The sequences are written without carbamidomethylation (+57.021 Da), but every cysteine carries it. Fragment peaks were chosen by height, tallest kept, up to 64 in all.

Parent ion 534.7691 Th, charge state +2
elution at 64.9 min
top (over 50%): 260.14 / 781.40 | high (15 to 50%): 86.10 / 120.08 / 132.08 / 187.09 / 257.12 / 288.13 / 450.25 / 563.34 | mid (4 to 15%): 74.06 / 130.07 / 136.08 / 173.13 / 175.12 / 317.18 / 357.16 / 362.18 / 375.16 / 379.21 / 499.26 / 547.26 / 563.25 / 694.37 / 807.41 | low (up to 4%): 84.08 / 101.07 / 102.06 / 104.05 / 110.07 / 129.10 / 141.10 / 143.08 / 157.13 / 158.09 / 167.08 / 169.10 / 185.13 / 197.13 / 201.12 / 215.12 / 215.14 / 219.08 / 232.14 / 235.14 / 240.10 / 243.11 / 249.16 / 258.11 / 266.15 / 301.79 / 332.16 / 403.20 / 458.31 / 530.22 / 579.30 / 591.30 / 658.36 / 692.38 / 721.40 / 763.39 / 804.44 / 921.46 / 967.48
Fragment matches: 781.40 [y7], 260.14 [a2], 86.10 [Imm-L/I], 288.13 [b2], 450.25 [y4], 563.34 [y5], 120.08 [Imm-F], 694.37 [y6], 175.12 [y1], 379.21 [y3], 74.06 [a1], 357.16 [b3-H2O], 375.16 [b3], 362.18 [y3-NH3], 232.14 [y2], 332.16 [internal SML], 403.20 [internal SMLA], 158.09 [y1-NH3], 215.12 [y2-NH3], 763.39 [y7-H2O], 104.05 [Imm-M], 219.08 [internal SM], 157.13 [internal LA-CO], 967.48 [y8], 185.13 [internal LA]
Likeliest peptide: TWSMLAFGR
Assignment confidence: almost certain, 99%
Other candidates: n/a
PTMs: none
Matched intensity: 66%
Backbone bonds with an ion: 8 of 8
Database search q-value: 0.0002
Source protein: Uncharacterized protein (SMACR_03183, A0A8S8ZYU0)
Protein's organism: Sordaria macrospora
Specificity: one end was not made by the enzyme

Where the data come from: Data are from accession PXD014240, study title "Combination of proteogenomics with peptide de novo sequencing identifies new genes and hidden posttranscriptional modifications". Taxon: Sordaria macrospora. Conditions of this sample: strain: R19027 (wild type); genotype: wild type; genome: PRJNA391581; material: mycelium; time: 7 days; medium: BMM liquid medium; method: trypsin digestion, pH 8. Enzyme used for proteolysis: trypsin.